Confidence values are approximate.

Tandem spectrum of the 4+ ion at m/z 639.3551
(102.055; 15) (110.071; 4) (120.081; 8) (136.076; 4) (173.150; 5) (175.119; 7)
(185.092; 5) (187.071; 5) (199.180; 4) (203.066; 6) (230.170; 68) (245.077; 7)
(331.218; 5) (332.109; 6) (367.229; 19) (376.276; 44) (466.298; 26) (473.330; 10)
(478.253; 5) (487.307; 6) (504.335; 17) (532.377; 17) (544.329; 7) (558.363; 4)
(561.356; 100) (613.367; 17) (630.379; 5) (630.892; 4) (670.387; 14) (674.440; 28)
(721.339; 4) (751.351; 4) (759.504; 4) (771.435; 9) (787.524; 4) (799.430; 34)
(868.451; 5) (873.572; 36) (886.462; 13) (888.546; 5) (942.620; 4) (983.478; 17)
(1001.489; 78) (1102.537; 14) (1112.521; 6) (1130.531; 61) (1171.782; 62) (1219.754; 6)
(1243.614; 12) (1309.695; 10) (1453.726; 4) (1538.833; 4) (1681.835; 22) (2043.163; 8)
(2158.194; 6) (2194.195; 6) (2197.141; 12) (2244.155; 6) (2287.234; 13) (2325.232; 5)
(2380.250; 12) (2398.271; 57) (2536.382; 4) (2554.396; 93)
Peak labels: 376.276 y1, 532.377 y2, 873.572 y5, 2194.195 y15, 751.351 b5, 1453.726 b9, 1681.835 b11, 630.379 y3-NH3, 2554.396 p, 102.055 immonium E, 230.170 tag ion
Ranked matches:
- [TMT6plex]-MSSSEEESK[TMT6plex]IDLLDRK[TMT6plex], 0.90
Modified residues: a TMT 6/10/11-plex tag on the N-terminus, a TMT 6/10/11-plex tag on K9 and a TMT 6/10/11-plex tag on K16
Elemental formula: C100[13C]12H191N24[15N]3O37S
Theoretical neutral mass: 2553.3929 Da
Error: -0.6 ppm
Explained intensity: 28%
Backbone bonds with an ion: 6 of 15
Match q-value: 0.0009
From protein: Tyrosine--tRNA ligase, cytoplasmic (YARS1, P54577)
Position in protein: 223-238
Order taken from the database: S2-E5, E6-K9, I10-D11, L12-D14

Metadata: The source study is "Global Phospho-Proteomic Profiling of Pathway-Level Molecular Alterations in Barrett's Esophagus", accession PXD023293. The biological source of the sample is Homo sapiens. The sample: material: esophageal biopsy; multiplexed: Barrett's esophagus, paired adjacent normal and non-Barrett's control biopsies. Peptides were produced with trypsin as the protease. Measured on Q Exactive HF-X. The software merged each recognised isotope cluster into one peak at charge 1.